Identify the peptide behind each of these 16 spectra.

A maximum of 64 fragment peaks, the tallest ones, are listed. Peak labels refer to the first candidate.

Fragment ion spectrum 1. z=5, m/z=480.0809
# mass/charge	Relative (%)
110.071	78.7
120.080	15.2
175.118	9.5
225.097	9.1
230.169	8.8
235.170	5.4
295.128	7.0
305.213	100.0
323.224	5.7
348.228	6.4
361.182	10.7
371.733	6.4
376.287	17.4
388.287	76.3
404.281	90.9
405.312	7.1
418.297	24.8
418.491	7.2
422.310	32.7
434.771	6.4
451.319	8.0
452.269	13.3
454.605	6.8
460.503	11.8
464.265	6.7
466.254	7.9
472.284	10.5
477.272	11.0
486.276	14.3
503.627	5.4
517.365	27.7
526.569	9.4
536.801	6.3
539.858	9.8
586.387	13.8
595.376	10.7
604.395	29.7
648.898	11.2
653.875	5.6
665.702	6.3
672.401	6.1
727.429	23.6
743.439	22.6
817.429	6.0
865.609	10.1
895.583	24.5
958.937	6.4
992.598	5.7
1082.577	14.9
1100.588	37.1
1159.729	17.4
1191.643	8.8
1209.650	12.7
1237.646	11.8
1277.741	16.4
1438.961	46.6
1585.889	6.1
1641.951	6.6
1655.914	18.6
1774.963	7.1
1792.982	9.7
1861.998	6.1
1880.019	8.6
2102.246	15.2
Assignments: imm H 110.07, imm F 120.08, internal SH 225.10, y2 295.13, tag ion 305.21, a1 376.29, b1 404.28, b6-H2O²⁺ 477.27, b6²⁺ 486.28, b2 517.37, b3-H2O 586.39, b3 604.40, y5²⁺ 648.90, y3 727.43, internal K[TMTpro]K[TMTpro] 865.61, b7-H2O 1082.58, b7 1100.59, y4 1159.73, a8 1209.65, b8 1237.65, y8 1655.91, y9-H2O 1774.96, y9 1792.98, y10-H2O 1862.00, y10 1880.02, b10 2102.25
Top hit: [TMTpro]-VLSHTEEHK[TMTpro]K[TMTpro]FE, probability 99%
Observed mass: 2395.368 Da

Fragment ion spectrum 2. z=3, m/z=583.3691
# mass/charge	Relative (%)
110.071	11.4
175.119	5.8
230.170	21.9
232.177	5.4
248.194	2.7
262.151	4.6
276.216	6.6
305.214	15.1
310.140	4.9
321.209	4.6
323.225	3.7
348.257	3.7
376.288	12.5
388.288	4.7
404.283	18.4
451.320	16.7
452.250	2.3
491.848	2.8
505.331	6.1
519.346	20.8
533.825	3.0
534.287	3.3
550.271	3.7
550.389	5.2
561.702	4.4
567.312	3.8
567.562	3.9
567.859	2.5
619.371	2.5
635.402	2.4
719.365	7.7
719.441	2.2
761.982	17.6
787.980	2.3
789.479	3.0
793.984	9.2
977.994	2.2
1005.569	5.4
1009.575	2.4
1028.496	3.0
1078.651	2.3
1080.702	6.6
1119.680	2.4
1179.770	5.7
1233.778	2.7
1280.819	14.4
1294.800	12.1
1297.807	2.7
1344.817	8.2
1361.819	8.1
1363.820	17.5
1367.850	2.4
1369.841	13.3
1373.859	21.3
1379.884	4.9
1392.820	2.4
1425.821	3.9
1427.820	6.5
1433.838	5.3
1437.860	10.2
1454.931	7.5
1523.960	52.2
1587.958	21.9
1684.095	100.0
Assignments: tag ion 305.21, a1 376.29, b1 404.28, y1 451.32, y3²⁺ 491.85, b2 505.33, y2 550.39, b4 619.37, y6-CH4SO 1179.77, b7-CH4SO 1233.78, y7-CH4SO 1280.82, y7 1344.82
Top hit: [TMTpro]-VTGGM[Oxidation]K[TMTpro]VK[TMTpro], probability 90%
Observed mass: 1747.085 Da

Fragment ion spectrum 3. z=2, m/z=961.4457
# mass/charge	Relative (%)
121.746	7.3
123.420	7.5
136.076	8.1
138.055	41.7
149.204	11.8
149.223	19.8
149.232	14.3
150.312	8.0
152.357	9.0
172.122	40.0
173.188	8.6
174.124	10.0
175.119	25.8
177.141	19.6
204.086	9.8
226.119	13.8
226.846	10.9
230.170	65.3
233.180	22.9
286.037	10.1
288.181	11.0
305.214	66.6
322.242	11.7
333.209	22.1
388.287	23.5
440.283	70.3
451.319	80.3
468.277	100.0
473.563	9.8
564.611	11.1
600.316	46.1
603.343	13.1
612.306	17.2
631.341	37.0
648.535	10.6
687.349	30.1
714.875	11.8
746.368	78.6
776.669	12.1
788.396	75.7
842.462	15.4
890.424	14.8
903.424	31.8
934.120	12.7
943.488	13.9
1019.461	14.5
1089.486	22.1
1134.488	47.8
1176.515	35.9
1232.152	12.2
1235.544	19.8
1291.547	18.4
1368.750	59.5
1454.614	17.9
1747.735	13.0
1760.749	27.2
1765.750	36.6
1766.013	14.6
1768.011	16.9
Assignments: imm Y 136.08, tag ion 305.21, a1 440.28, y1 451.32, b1 468.28, y2 600.32, a2 603.34, b2 631.34, y3 687.35, b3 746.37, y4 788.40, b5 890.42, y5 903.42, b6 1019.46, y7 1089.49, b7 1134.49, y8 1176.52, b8 1235.54, y9 1291.55, y10 1454.61
Top hit: [+304.2071]-YYDSGEDTSC[+45.9877]K[+304.2071], probability 90%
Observed mass: 1920.877 Da

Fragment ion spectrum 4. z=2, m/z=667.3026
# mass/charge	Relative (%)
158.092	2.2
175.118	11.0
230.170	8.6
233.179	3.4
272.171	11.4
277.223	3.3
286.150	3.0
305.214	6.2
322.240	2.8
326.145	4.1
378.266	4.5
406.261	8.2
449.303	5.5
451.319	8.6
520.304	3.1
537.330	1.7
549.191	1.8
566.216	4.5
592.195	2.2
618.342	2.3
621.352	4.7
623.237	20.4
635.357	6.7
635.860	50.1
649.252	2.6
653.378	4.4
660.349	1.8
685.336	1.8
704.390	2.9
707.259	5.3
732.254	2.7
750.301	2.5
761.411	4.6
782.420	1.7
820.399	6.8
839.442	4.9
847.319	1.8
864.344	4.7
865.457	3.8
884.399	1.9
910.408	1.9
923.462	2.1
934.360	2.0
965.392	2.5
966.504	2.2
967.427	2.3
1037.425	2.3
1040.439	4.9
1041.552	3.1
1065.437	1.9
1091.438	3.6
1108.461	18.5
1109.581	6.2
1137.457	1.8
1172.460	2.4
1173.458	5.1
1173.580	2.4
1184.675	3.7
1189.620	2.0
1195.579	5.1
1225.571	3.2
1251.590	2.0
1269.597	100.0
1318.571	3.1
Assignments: y1-NH3 158.09, y1 175.12, y2-NH3 286.15, tag ion 305.21, a1 378.27, b1 406.26, b2 520.30, y5-NH3 549.19, y5 566.22, b3 621.35, y6-CH4SO 649.25, b4-CH4SO 704.39, y7-CH4SO 750.30, b5-CH4SO 761.41, y8-CH4SO 864.34, b6-CH4SO 910.41, b7-CH4SO 967.43
Top hit: [+304.2071]-TNTM[+15.9949]GC[+45.9877]GQR, probability 90%
Observed mass: 1332.591 Da

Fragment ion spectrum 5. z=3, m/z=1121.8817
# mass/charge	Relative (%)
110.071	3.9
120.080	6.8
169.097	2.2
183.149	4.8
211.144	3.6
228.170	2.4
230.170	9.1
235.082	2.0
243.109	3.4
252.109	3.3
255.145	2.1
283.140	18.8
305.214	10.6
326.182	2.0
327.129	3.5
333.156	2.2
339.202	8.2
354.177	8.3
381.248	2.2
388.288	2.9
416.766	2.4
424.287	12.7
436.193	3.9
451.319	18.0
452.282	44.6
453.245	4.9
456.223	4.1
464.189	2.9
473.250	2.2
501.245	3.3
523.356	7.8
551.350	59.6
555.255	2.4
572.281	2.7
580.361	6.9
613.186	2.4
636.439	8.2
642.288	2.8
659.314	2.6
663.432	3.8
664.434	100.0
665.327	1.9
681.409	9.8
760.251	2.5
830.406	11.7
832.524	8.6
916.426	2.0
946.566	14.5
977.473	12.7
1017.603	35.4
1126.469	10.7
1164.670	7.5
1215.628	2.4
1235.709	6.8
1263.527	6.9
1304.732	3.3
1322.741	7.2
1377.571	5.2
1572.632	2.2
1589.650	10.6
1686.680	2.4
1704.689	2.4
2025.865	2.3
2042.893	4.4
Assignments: imm H 110.07, imm F 120.08, internal PA 169.10, internal LP-CO 183.15, internal LP 211.14, internal QN 243.11, internal NH 252.11, internal PAN 283.14, tag ion 305.21, internal NPD 327.13, internal NAF 333.16, internal PLQ 339.20, internal PANA 354.18, internal VLPA 381.25, a1 424.29, y1 451.32, b1 452.28, internal PLQN 453.25, internal PDNH 464.19, internal PANAF 501.25, a2 523.36, b2 551.35, internal PANAFA 572.28, y2 580.36, internal PDNHC[+45.9877] 613.19, a3 636.44, b3 664.43, internal PLQNPD 665.33, y3 681.41, internal PDNHC[+45.9877]F 760.25, y4 830.41, b5 832.52, b6 946.57, y5 977.47, b7 1017.60, y6 1126.47, b8 1164.67, b9 1235.71, y7 1263.53, b10-H2O 1304.73, b10 1322.74, y8 1377.57, y10-NH3 1572.63, y10 1589.65, y11-NH3 1686.68
Top hit: [+304.2071]-FVLPANAFASPLQNPDNHC[+45.9877]FC[+45.9877]TEK[+304.2071], probability 90%
Observed mass: 3362.623 Da

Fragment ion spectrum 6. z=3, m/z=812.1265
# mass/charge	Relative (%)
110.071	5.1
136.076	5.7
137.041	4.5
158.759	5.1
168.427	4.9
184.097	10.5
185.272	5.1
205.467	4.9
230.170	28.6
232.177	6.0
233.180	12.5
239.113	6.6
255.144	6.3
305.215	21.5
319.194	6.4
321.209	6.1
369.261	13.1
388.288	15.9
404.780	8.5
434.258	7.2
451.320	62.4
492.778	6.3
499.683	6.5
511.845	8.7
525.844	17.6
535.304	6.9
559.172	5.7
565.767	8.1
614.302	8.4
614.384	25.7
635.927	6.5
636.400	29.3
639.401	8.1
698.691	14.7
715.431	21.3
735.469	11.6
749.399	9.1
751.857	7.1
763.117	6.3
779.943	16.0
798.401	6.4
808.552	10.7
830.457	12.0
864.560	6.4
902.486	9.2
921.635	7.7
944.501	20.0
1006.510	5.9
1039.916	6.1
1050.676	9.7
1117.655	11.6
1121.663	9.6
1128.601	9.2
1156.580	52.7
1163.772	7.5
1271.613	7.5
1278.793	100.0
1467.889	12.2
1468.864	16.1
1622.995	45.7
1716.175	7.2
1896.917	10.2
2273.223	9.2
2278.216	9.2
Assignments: imm Y 136.08, tag ion 305.22, b1²⁺ 369.26, b2²⁺ 404.78, y1 451.32, b4²⁺ 525.84, y2 614.38, y3 715.43, b2 808.55, y4 830.46, b11-NH3²⁺ 902.49, b3 921.64, y5 944.50, b4 1050.68, y7 1156.58, b5 1163.77, y8 1271.61, b6 1278.79
Top hit: [TMTpro]-K[TMTpro]ALELDPDNDTYK[TMTpro], probability 99%
Observed mass: 2433.358 Da

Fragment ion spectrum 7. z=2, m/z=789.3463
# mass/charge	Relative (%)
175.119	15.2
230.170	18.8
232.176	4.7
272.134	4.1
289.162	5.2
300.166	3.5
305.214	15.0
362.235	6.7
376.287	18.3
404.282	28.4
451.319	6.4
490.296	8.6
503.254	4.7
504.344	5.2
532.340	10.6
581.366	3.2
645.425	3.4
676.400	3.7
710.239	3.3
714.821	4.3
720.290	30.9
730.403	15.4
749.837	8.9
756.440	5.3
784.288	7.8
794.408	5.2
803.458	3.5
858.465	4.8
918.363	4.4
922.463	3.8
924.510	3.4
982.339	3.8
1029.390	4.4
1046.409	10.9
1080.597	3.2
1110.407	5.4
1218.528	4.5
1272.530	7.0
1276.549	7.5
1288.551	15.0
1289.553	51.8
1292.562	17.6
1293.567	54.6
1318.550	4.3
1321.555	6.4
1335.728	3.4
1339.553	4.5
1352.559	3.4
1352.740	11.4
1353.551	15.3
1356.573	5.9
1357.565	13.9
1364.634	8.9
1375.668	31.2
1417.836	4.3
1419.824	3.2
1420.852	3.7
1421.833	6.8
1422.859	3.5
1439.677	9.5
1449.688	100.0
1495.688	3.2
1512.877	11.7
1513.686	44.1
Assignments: y1 175.12, y2-NH3 272.13, y2 289.16, tag ion 305.21, a1 376.29, b1 404.28, a2 504.34, b2 532.34, y6-CH4SO 720.29, b4-CH4SO 730.40, y6 784.29, b4 794.41, b5-CH4SO 858.47, b5 922.46, y9-CH4SO 1110.41
Top hit: [+304.2071]-VQM[+15.9949]DQM[+15.9949]C[+45.9877]ANR, probability 90%
Observed mass: 1576.678 Da

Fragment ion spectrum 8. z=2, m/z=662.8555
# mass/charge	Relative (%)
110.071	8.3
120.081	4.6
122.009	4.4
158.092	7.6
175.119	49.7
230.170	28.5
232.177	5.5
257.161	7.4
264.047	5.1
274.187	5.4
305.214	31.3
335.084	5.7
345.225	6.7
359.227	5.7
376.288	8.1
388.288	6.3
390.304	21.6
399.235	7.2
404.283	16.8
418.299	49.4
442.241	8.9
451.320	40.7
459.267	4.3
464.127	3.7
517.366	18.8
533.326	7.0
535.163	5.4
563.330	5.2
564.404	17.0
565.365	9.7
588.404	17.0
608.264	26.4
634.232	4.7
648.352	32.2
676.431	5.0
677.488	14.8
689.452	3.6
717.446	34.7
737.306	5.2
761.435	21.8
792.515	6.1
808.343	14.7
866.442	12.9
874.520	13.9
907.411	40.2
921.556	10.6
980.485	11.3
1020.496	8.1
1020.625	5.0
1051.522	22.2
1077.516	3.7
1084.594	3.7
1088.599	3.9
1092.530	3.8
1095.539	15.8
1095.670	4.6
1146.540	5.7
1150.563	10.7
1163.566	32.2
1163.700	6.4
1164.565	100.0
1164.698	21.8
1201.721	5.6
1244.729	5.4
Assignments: y1-NH3 158.09, y1 175.12, y2-NH3 257.16, y2 274.19, tag ion 305.21, internal C[+45.9877]NA 335.08, y3 345.23, a1 390.30, b1 418.30, y4-NH3 442.24, y4 459.27, internal AEC[+45.9877]N 464.13, b2 517.37, b3 588.40, y5 608.26, a4 689.45, b4 717.45, y6 737.31, y7 808.34, b5 866.44, y8 907.41, b6 980.49, b7 1051.52
Top hit: [+304.2071]-IVAEC[+45.9877]NAVR, probability 90%
Observed mass: 1323.696 Da

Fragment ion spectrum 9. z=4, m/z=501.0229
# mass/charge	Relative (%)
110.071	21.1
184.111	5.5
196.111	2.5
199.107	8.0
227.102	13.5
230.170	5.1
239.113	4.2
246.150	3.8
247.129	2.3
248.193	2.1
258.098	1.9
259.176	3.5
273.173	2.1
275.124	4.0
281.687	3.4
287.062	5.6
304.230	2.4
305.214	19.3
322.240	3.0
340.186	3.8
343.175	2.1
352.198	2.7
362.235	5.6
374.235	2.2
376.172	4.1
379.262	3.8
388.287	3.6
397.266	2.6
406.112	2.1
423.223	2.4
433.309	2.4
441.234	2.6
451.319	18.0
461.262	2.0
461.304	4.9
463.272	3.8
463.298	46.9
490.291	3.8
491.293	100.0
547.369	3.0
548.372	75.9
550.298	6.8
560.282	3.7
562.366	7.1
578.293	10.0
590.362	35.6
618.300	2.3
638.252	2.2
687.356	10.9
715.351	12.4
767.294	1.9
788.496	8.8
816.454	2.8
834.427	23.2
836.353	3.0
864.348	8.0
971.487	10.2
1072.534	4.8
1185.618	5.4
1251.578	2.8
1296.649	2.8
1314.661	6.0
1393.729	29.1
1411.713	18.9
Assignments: imm H 110.07, internal PE-CO 199.11, internal PE 227.10, internal TH 239.11, internal HH-CO 247.13, internal HH 275.12, internal HC[+45.9877] 287.06, tag ion 305.21, internal PEI 340.19, internal ITH 352.20, internal THH 376.17, y1-H2O 433.31, internal PEIT 441.23, y1 451.32, a1 463.30, b1 491.29, y2 548.37, a2 562.37, internal PEITH 578.29, b2 590.36, internal PEITHH 715.35, b4 816.45, y4 834.43, y5 971.49, y6 1072.53, y7 1185.62, y8-H2O 1296.65, y8 1314.66, y9 1411.71
Top hit: [+304.2071]-WVPEITHHC[+45.9877]PK[+304.2071], probability 90%
Observed mass: 2000.062 Da

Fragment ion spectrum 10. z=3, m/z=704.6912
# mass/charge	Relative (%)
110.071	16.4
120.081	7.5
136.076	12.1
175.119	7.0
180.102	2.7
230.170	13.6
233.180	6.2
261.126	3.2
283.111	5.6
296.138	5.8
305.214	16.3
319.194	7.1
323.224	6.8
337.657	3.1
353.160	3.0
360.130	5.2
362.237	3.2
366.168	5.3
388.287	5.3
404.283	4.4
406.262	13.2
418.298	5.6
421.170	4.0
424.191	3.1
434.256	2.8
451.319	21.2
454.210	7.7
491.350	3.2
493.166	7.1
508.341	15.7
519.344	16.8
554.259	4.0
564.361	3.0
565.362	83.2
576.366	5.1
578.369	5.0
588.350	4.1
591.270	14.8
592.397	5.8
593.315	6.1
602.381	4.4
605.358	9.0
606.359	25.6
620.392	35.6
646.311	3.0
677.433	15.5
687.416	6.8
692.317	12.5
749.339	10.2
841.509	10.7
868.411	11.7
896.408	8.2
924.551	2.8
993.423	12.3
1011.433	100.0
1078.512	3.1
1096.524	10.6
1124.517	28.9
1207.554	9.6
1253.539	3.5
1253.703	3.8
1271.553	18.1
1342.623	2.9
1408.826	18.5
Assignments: imm H 110.07, imm F 120.08, imm Y 136.08, internal LM[+15.9949] 261.13, b2²⁺ 296.14, tag ion 305.21, b3-H2O²⁺ 337.66, b4-H2O²⁺ 366.17, internal TGFD 421.17, internal LM[+15.9949]Y 424.19, y1 451.32, b1 454.21, y2 508.34, y3 565.36, b2 591.27, b3 692.32, b4 749.34, y5 841.51, a5 868.41, b5 896.41, y6-CH4SO 924.55, b6-H2O 993.42, b6 1011.43, a7 1096.52, b7 1124.52, b8-CH4SO 1207.55, b8-H2O 1253.54, b8 1271.55
Top hit: [+304.2071]-C[+45.9877]HTGFDLM[+15.9949]YIGGK[+304.2071], probability 90%
Observed mass: 2111.052 Da

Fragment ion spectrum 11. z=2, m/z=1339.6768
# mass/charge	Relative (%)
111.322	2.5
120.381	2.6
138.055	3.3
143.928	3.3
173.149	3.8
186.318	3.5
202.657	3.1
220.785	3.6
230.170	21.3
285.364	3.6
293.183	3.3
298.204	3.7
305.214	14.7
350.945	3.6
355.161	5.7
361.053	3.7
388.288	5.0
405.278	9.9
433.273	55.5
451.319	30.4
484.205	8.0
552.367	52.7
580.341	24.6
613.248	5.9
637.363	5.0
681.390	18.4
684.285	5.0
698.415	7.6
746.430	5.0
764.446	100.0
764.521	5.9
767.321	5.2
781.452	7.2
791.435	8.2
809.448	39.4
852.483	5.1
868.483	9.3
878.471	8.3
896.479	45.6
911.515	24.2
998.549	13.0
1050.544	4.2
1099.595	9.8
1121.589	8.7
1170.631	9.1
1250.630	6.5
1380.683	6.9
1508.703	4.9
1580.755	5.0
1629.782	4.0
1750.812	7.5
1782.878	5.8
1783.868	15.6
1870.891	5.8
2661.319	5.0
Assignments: tag ion 305.21, internal PGAE 355.16, a1 405.28, b1 433.27, y1 451.32, internal PGAEE 484.21, y2 552.37, b2 580.34, internal PGAEEE 613.25, b3 681.39, y4-H2O 746.43, y4 764.45, a4 781.45, b4-H2O 791.44, b4 809.45, a5 868.48, b5-H2O 878.47, b5 896.48, y5 911.52, y6 998.55, b7 1050.54, y7 1099.60, b8 1121.59, y8 1170.63, b9 1250.63, b14-NH3 1750.81, y14 1782.88
Top hit: [TMTpro]-QFTQSPGAEEEATSFPDTK[TMTpro], probability 99%
Observed mass: 2677.339 Da

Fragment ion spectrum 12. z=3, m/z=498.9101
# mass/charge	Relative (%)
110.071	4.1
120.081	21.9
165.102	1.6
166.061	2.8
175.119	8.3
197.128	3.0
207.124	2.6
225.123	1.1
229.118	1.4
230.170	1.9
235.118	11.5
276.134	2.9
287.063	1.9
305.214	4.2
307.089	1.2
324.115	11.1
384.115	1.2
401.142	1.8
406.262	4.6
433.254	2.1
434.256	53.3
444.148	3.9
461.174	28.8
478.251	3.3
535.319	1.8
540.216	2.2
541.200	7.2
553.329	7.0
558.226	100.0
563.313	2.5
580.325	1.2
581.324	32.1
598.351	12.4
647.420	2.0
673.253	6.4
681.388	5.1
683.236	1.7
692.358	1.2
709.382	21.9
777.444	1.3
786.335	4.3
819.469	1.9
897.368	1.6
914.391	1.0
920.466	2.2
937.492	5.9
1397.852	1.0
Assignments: imm H 110.07, imm F 120.08, y1 175.12, internal PH-CO 207.12, internal LD 229.12, internal PH 235.12, internal FQ 276.13, internal HC[+45.9877] 287.06, tag ion 305.21, y2-NH3 307.09, y2 324.12, internal PHC[+45.9877] 384.12, a1 406.26, b1 434.26, y3-NH3 444.15, y3 461.17, y4-H2O 540.22, y4-NH3 541.20, a2 553.33, y4 558.23, b2-H2O 563.31, b2 581.32, y5 673.25, a3 681.39, b3-NH3 692.36, b3 709.38, y6 786.34, y7-NH3 897.37, y7 914.39, b5-NH3 920.47, b5 937.49
Top hit: [+304.2071]-EFQLDPHC[+45.9877]R, probability 90%
Observed mass: 1493.708 Da

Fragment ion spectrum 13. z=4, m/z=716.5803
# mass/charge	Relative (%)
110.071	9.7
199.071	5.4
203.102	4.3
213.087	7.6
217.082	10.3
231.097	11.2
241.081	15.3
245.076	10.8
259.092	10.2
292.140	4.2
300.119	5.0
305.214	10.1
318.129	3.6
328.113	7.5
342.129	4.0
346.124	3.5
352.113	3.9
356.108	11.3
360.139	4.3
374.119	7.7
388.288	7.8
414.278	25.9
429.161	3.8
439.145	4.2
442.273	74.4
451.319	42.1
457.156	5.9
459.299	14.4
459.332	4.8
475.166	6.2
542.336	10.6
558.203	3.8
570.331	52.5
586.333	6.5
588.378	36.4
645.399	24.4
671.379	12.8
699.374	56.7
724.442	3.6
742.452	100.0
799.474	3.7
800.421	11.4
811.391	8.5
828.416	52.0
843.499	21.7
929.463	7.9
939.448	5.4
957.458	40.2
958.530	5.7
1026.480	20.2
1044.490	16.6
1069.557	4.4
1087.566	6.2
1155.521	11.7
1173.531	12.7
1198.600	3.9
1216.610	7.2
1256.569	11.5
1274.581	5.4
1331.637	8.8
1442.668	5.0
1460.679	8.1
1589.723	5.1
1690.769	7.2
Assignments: imm H 110.07, internal ES-H2O 199.07, internal ET-CO 203.10, internal ET-H2O 213.09, internal ES 217.08, internal ET 231.10, internal EE-H2O 241.08, internal ED 245.08, internal EE 259.09, internal PGH 292.14, internal SET-H2O 300.12, tag ion 305.21, internal SET 318.13, internal EES-H2O 328.11, internal ETE-H2O 342.13, internal EES 346.12, internal EED-H2O 356.11, internal ETE 360.14, internal EED 374.12, a1 414.28, b1 442.27, y1 451.32, internal EEES 475.17, a2 542.34, b2 570.33, y2 588.38, y3 645.40, a3 671.38, b3 699.37, y4-H2O 724.44, y4 742.45, a4 800.42, b4-NH3 811.39, b4 828.42, y5 843.50, a5 929.46, b5-H2O 939.45, b5 957.46, y6 958.53, b6-H2O 1026.48, b6 1044.49, y7-H2O 1069.56, y7 1087.57, b7-H2O 1155.52, b7 1173.53, y8-H2O 1198.60, y8 1216.61, b8-H2O 1256.57, b8 1274.58, y9 1331.64, y10-H2O 1442.67, y10 1460.68, y11 1589.72, y12 1690.77
Top hit: [TMTpro]-HQEEESETEEDEEDTPGHK[TMTpro], probability 99%
Observed mass: 2862.292 Da

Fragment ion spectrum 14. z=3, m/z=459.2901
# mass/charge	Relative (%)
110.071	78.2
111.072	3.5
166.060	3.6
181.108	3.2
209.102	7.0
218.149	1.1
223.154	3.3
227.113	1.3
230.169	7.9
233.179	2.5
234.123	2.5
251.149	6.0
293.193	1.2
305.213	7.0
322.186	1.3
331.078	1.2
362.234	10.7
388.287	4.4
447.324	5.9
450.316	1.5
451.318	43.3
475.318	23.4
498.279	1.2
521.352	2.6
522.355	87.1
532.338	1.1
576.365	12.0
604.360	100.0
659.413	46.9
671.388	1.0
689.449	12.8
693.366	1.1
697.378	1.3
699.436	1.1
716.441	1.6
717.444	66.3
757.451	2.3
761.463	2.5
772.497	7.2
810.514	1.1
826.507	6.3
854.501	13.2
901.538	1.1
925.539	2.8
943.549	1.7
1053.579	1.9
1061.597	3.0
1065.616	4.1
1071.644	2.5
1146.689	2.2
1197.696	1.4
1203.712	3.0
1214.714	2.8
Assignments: imm H 110.07, imm H M+1 111.07, internal HA-CO 181.11, internal HA 209.10, internal LH-CO 223.15, internal LH 251.15, tag ion 305.21, internal LHA 322.19, b1 362.23, a2 447.32, y1 451.32, b2 475.32, y2 522.36, a3 576.37, b3 604.36, y3 659.41, a4 689.45, b4-H2O 699.44, b4 717.44, y4 772.50, a5 826.51, b5 854.50, y5 901.54, b6 925.54
Top hit: [TMTpro]-GLELHAK[TMTpro], probability 99%
Observed mass: 1374.848 Da

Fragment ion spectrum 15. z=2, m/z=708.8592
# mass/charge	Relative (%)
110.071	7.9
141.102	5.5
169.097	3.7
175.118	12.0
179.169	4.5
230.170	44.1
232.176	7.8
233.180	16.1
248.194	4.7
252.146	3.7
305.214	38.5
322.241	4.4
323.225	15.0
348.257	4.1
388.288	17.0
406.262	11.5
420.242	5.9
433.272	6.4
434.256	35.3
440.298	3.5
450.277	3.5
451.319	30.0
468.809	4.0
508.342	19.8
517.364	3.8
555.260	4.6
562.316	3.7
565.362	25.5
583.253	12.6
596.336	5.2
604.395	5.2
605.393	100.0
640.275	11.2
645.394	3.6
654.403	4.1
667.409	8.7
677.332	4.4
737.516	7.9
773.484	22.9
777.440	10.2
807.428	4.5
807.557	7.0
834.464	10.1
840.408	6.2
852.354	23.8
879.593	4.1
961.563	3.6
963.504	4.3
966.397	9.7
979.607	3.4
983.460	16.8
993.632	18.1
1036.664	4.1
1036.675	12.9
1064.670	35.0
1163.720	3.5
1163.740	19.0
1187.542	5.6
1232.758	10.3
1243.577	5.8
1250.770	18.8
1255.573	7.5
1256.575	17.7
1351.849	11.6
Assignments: tag ion 305.21, a1 406.26, b1 434.26, y1 451.32, a2 555.26, y2 565.36, b2 583.25, b3 640.28, y4 777.44, y5 834.46, b5 852.35, b6 966.40, y6 983.46
Top hit: [+304.2071]-EC[+45.9877]GPDNK[+304.2071], probability 90%
Observed mass: 1415.704 Da

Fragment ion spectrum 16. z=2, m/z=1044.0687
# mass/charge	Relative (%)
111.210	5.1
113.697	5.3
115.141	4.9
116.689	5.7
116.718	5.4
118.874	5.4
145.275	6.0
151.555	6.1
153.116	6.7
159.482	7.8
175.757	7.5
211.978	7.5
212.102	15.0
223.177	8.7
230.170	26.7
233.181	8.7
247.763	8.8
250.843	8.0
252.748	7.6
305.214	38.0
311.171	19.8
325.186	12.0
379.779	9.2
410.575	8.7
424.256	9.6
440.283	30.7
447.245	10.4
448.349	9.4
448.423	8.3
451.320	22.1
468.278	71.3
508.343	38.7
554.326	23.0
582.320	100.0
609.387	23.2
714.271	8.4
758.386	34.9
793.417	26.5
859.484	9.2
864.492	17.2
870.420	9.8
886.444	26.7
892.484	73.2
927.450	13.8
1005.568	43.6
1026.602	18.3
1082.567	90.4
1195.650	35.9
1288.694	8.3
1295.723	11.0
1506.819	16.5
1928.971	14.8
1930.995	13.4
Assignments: internal NP 212.10, tag ion 305.21, internal PNV 311.17, internal PVQ 325.19, internal PNVL 424.26, a1 440.28, y1 451.32, b1 468.28, y2 508.34, a2 554.33, b2 582.32, y3 609.39, y4 758.39, b4 793.42, a5 864.49, y5 886.44, b5 892.48, b6 1005.57, y7 1082.57, y8 1195.65
Top hit: [+304.2071]-YNPNVLPVQC[+45.9877]TGK[+304.2071], probability 90%
Observed mass: 2086.123 Da

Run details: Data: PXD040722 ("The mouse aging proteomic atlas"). Derived from Mus musculus. The peptides result from digestion with trypsin. Spectra were acquired on Orbitrap Fusion Lumos.